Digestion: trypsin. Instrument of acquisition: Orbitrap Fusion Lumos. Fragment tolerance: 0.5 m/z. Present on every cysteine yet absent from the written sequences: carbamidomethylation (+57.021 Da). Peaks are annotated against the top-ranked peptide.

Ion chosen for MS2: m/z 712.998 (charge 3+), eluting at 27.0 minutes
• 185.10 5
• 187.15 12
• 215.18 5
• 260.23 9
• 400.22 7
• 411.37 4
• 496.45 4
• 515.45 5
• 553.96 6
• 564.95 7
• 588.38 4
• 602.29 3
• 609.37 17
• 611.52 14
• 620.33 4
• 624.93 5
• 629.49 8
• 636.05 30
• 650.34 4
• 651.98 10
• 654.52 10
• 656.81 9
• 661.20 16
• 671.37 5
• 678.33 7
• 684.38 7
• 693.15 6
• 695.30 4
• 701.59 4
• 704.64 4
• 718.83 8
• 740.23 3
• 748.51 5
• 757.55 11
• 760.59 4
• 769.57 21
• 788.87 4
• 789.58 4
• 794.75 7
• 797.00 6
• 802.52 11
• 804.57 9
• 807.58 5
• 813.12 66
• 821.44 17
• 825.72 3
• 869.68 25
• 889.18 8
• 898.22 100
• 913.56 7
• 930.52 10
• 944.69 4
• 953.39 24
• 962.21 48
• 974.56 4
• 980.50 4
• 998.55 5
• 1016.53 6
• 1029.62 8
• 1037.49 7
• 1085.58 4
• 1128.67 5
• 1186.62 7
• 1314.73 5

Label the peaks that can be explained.
  609.37 y5
  821.44 y7
  411.37 y7^2
  1037.49 y9
  654.52 y11^2
  718.83 y12^2
  769.57 y13^2
  813.12 y14^2
  869.68 y15^2
  898.22 y16^2
  962.21 y17^2
  215.18 b2
  400.22 b4
  889.18 y16-H2O^2
  684.38 b7-NH3
  187.15 a2
  802.52 a8
  636.05 y17-H2O^3 or y17-NH3^3
  953.39 y17-H2O^2 or y17-NH3^2

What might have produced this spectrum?
DVQGLSTENRSEPDTGFER (confidence 0.99)

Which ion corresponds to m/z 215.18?
The ion at m/z 215.18 is b2, corresponding to the first 2 residues (DV), charge 1+.

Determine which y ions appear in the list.
y5, y7, y9, y11, y12, y13, y14, y15, y16 and y17.

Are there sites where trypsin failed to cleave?
1 in total, after R10.

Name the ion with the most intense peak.
m/z 898.22 corresponds to y16^2, i.e. the last 16 residues (GLSTENRSEPDTGFER), charge 2+.